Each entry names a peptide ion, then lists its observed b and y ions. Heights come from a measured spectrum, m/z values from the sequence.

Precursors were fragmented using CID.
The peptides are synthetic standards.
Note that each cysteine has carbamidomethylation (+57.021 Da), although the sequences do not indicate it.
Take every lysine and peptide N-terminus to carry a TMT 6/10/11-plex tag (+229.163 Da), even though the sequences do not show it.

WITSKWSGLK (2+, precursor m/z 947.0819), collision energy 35
376.276:60 y1
416.250:55 b1
489.360:13 y2
529.334:36 b2
537.839:6 b5++
546.381:38 y3
588.879:10 y6++
630.381:32 b3
630.879:11 b6++
632.395:27 y7++
633.413:57 y4
674.395:10 b7++
682.919:26 y8++
702.906:34 b8++
717.413:22 b4
739.461:35 y9++
759.448:24 b9++
819.493:86 y5
1074.671:55 b5
1176.750:33 y6
1260.750:41 b6
1263.782:53 y7
1347.782:26 b7
1364.830:100 y8
1404.804:18 b8
1477.914:49 y9
1517.888:42 b9

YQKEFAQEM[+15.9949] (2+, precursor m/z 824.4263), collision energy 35
393.234:3 b1
494.192:1 y4
504.300:8 b4++
521.292:2 b2
564.284:6 y7++
577.834:11 b5++
613.353:15 b6++
641.260:2 y5
677.382:35 b7++
741.903:100 b8++
770.303:6 y6
878.550:4 b3
1007.593:7 b4
1127.560:2 y7
1154.661:6 b5
1225.698:9 b6
1255.619:2 y8
1353.757:5 b7
1482.799:1 b8

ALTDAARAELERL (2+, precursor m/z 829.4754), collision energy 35
288.203:5 y2
301.207:4 b1
414.291:8 b2
417.246:5 y3
464.774:2 b7++
479.277:1 y8++
500.293:1 b8++
514.796:17 y9++
515.339:12 b3
530.330:15 y4
572.309:2 y10++
621.356:3 b10++
622.833:2 y11++
630.366:69 b4
659.372:9 y5
679.375:6 y12++
685.878:18 b11++
701.403:7 b5
730.409:12 y6
763.928:100 b12++
886.510:3 y7
928.541:7 b7
957.548:2 y8
999.578:3 b8
1028.585:38 y9
1128.621:20 b9
1143.612:2 y10
1241.705:2 b10
1244.659:1 y11
1370.748:19 b11

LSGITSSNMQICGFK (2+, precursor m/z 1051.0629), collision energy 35
343.254:19 b1
376.276:44 y1
430.286:19 b2
487.308:44 b3
523.344:12 y2
580.366:38 y3
600.392:31 b4
657.331:25 y9++
701.440:19 b5
740.396:100 y4
751.371:12 y11++
788.472:19 b6
836.423:6 y13++
853.480:50 y5
875.504:19 b7
879.939:6 y14++
981.539:31 y6
989.547:44 b8
1112.579:31 y7
1120.587:19 b9
1226.622:25 y8
1248.646:44 b10
1313.654:38 y9
1361.730:44 b11
1400.686:38 y10
1501.734:44 y11
1521.760:19 b12
1578.782:12 b13
1671.840:12 y13
1725.850:19 b14
1758.872:38 y14

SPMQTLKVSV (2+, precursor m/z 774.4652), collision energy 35
317.202:30 b1
414.255:1 b2
545.295:6 b3
616.368:6 y9++
622.875:100 b7++
661.445:19 y4
672.410:93 b8++
673.354:28 b4
715.926:59 b9++
875.576:14 y6
887.486:10 b6
1003.635:8 y7
1134.675:3 y8
1231.728:50 y9

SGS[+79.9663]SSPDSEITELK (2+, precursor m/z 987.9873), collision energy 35
317.202:6 b1
374.224:7 b2
376.276:81 y1
489.360:50 y2
541.222:5 b3
582.321:4 y8++
618.402:25 y3
628.254:11 b4
630.848:8 y9++
674.364:6 y10++
715.286:21 b5
717.880:10 y11++
719.450:26 y4
801.379:25 y12++
812.339:23 b6
829.890:48 y13++
832.534:45 y5
927.366:100 b7
961.577:75 y6
1014.398:5 b8
1048.609:98 y7
1143.440:11 b9
1163.636:13 y8
1256.525:11 b10
1260.688:80 y9
1347.720:14 y10
1434.753:49 y11
1486.615:11 b12
1599.699:14 b13
1601.751:6 y12
1658.772:2 y13

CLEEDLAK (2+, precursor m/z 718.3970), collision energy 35
376.276:50 y1
390.201:26 b1
447.313:16 y2
467.258:2 y6++
503.285:14 b2
560.397:89 y3
632.328:33 b3
675.424:34 y4
761.370:19 b4
804.466:25 y5
876.397:100 b5
933.509:22 y6
989.481:19 b6
1046.593:23 y7
1060.518:25 b7

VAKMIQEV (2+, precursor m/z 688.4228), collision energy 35
329.239:10 b1
400.276:3 b2
444.791:23 b4++
501.333:35 b5++
565.362:72 b6++
629.883:100 b7++
757.534:4 b3
888.574:6 b4
976.570:5 y6
1001.658:9 b5
1047.607:15 y7
1129.717:2 b6

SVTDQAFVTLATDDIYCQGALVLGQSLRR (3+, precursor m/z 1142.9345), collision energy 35
416.271:5 b2
444.304:1 y3
464.788:2 y8++
517.318:4 b3
585.359:3 y11++
632.345:25 b4
649.389:6 y12++
716.416:2 y6
729.404:6 y13++
760.404:7 b5
829.500:3 y7
831.441:18 b6
867.478:100 y15++
924.991:75 y16++
928.569:5 y8
978.509:15 b7
982.505:10 y17++
1033.028:8 y18++
1068.547:16 y19++
1077.578:32 b8
1112.690:23 y10
1125.089:25 y20++
1169.711:3 y11
1175.613:9 y21++
1178.625:9 b9
1225.147:7 y22++
1291.710:9 b10
1297.770:4 y12
1298.681:17 y23++
1334.200:14 y24++
1362.747:9 b11
1398.229:59 y25++
1455.743:11 y26++
1457.801:2 y13
1463.794:4 b12
1506.266:3 y27++
1555.801:18 y28++
1578.821:19 b13
1620.864:2 y14
1626.842:12 b28++
1693.848:20 b14
1733.948:4 y15
1806.932:2 b15
1848.975:4 y16
1969.996:2 b16

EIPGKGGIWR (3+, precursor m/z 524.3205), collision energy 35
175.119:10 y1
359.213:26 b1
361.198:2 y2
472.297:29 b2
473.295:6 y6++
474.282:2 y3
492.318:10 b5++
501.806:4 y7++
549.340:34 b7++
550.332:74 y8++
569.350:2 b3
588.325:5 y5
605.882:100 b8++
606.874:47 y9++
626.371:2 b4
698.921:57 b9++
945.583:1 y6
1099.657:2 y8

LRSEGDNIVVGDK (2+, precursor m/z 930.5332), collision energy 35
343.254:6 b1
376.276:60 y1
430.276:1 y6++
444.243:2 b6++
487.298:2 y7++
491.303:6 y2
499.355:5 b2
501.264:2 b7++
548.324:20 y3
557.806:4 b8++
573.322:1 y9++
586.387:5 b3
607.341:5 b9++
637.843:2 y10++
647.393:9 y4
656.875:4 b10++
681.359:2 y11++
685.385:3 b11++
715.430:21 b4
742.899:24 b12++
746.461:9 y5
759.410:25 y12++
772.451:4 b5
859.545:5 y6
887.478:100 b6
973.588:76 y7
1001.521:4 b7
1088.615:2 y8
1114.605:4 b8
1145.636:16 y9
1213.674:9 b9
1274.679:3 y10
1312.742:15 b10
1361.711:8 y11
1369.764:4 b11
1484.791:85 b12
1517.812:16 y12

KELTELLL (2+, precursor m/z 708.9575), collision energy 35
358.270:3 y3
465.805:2 b4++
530.326:47 b5++
587.428:100 b1
588.360:43 y5
643.410:99 b7++
701.444:5 y6
830.487:1 y7
1059.645:1 b5

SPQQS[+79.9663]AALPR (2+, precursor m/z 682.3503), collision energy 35
272.172:69 y2
317.202:26 b1
385.256:28 y3
414.255:22 b2
456.293:14 y4
475.726:7 y8++
524.253:4 y9++
527.330:58 y5
542.314:11 b3
670.372:17 b4
694.328:5 y6
822.387:3 y7
837.371:2 b5
908.408:3 b6
950.445:10 y8
979.445:33 b7
1047.498:22 y9
1092.529:100 b8
1189.582:7 b9